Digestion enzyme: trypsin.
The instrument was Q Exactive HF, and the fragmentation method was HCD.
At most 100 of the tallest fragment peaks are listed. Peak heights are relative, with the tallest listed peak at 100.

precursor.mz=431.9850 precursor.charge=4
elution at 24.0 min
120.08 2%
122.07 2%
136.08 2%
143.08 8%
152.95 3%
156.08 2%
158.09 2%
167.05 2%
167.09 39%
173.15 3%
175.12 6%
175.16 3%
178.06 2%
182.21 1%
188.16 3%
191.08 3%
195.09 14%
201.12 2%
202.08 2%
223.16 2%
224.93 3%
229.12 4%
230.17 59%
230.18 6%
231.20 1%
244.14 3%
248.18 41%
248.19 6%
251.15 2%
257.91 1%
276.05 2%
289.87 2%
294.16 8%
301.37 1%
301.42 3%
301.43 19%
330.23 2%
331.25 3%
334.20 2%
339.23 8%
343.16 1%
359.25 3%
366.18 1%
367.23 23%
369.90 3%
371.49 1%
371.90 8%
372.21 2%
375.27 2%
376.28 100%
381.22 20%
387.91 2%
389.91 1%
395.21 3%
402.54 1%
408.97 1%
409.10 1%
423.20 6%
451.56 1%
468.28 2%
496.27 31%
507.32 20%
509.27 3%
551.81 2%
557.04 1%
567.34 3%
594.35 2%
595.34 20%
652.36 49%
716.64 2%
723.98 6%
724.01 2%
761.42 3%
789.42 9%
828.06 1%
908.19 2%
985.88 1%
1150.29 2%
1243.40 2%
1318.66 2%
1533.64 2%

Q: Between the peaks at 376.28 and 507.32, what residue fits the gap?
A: The spacing comes out at 131.04. That corresponds to methionine (M), residue mass 131.04.

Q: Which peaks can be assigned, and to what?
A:
376.28,y1
507.32,y2
594.35,y3
367.23,b1
496.27,b2
595.34,b3
652.36,b4
789.42,b5
395.21,b5++
509.27,b7++
359.25,y1-NH3
339.23,a1
468.28,a2
567.34,a3
761.42,a5
167.09,internal GH-CO
195.09,internal GH
201.12,internal EV-CO
202.08,internal NS
223.16,internal HI-CO
229.12,internal EV
251.15,internal HI
294.16,internal VGH
343.16,internal IDN
366.18,internal HID
423.20,internal EVGH
230.17,whole tag

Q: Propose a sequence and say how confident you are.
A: (tmt)-HEVGHIDNSMK(tmt)
P(correct): 99%

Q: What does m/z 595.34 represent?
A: m/z 595.34 corresponds to b3, i.e. the first 3 residues (HEV), charge 1+.

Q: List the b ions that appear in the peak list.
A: b1, b2, b3, b4, b5 and b7.

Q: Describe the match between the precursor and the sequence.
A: Expected m/z 431.9843; deviation +1.6 ppm.

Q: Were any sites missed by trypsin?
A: None were missed.